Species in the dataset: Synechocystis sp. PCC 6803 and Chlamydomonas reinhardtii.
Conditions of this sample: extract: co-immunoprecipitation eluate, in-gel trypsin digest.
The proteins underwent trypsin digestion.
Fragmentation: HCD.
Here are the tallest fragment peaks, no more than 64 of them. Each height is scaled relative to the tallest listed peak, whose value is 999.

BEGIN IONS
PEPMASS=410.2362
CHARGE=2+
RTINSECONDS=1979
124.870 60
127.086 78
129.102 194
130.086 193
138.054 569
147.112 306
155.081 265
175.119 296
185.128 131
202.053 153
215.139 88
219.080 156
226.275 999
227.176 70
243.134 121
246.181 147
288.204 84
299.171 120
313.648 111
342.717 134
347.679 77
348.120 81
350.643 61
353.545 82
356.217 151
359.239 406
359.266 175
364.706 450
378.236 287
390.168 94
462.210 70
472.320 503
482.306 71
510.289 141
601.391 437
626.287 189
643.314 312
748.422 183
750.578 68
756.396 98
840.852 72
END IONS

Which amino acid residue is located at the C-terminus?
Lysine, K.

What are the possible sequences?
AM[+15.9949]EIIVK, probability 99%

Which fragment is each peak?
129.102 (y1-18) | 130.086 (y1-17) | 147.112 (y1) | 155.081 (b2-64) | 219.080 (b2) | 246.181 (y2) | 348.120 (b3) | 356.217 (internal-EII) | 359.266 (y3) | 378.236 (parent-64(2+)) | 390.168 (internal-M[+15.9949]EI) | 510.289 (b5-64) | 601.391 (y5) | 748.422 (y6)

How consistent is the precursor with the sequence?
Calc. m/z 410.2359, error +0.8 ppm.

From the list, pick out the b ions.
b2 and b3.

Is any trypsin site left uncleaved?
Zero.